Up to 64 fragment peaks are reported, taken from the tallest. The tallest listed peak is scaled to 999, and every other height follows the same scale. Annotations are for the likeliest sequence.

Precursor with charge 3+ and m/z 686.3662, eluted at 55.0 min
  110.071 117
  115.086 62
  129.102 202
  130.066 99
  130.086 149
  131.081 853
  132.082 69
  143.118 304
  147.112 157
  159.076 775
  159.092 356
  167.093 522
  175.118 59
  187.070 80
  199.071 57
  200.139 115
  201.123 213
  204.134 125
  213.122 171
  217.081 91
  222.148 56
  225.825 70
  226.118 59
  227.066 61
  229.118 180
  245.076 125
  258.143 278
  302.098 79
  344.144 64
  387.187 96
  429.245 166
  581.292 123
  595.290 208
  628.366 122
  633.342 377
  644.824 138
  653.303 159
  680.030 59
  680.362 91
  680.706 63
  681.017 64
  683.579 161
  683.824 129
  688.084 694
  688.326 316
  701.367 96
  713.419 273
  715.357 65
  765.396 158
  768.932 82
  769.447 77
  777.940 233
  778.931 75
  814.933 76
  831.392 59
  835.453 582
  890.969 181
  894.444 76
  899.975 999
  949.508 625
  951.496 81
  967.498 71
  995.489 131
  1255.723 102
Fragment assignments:
* 147.112 = y_1+
* 204.134 = y_2+
* 429.245 = y_4+
* 653.303 = b_5+
* 894.444 = b_7+
* 995.489 = b_8+
* 595.290 = b_9++
* 644.824 = b_10++
* 701.367 = b_11++
* 765.396 = b_12++
* 814.933 = b_13++
* 129.102 = y_1-H2O+
* 130.086 = y_1-NH3+
* 967.498 = a_8+
* 680.362 = precursor-H2O+++
* 110.071 = imm H
Candidates, best first:
1. RAYFDLQTH[Carbamidomethyl]VIQVPQGK - highly likely
Modifications: carbamidomethylation on H9; Formula: C93H145N27O26; Monoisotopic mass: 2056.0854 Da; Matched intensity: 17%; Bond coverage: 10 of 16; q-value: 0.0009; Stretches of unproven order: R1-D5, L6-Q7, P14-Q15

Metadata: The sample comes from Homo sapiens. The peptides result from digestion with trypsin. Setup: Q Exactive, HCD.